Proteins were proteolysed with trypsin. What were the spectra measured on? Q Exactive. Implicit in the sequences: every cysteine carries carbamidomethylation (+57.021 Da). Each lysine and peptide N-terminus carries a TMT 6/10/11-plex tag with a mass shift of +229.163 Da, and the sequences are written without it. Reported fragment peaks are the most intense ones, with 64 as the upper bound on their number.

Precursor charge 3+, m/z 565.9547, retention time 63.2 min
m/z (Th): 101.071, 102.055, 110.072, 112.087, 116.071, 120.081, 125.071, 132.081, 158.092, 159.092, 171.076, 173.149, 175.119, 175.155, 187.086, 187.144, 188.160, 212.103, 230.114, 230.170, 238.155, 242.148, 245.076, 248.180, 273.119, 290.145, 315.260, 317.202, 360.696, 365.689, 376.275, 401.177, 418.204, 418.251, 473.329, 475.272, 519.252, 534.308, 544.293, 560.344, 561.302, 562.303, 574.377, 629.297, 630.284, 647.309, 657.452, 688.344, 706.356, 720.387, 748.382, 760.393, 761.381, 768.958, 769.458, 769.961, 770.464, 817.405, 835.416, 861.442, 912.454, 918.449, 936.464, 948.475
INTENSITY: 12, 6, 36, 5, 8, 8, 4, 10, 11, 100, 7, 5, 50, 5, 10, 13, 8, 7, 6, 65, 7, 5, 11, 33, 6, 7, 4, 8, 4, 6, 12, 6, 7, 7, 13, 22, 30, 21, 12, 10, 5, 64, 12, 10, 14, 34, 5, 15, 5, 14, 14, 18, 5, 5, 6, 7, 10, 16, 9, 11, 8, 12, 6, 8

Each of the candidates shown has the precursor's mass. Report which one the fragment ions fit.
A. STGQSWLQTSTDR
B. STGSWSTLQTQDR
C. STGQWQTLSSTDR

B

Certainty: 0.99
Matched peaks: 159.09 is imm(W), 230.17 is tag ion, 562.30 is b(4), 175.12 is y(1), 647.31 is y(5), 519.25 is y(4), 475.27 is b(3), 534.31 is a(4), 760.39 is y(6), 817.41 is b(6)-H2O, 630.28 is y(5)-NH3, 720.39 is a(5), 748.38 is b(5), 101.07 is imm(Q), 918.45 is b(7)-H2O, 544.29 is b(4)-H2O, 158.09 is y(1)-NH3, 861.44 is y(7), 629.30 is y(5)-H2O, 835.42 is b(6), 317.20 is b(1), 948.48 is y(8), 418.25 is b(2), 418.20 is y(3), 212.10 is int QT-H2O, 290.15 is y(2), 230.11 is int QT, 936.46 is b(7), 401.18 is y(3)-NH3, 273.12 is y(2)-NH3, 242.15 is int LQ, 112.09 is imm(R-NH3)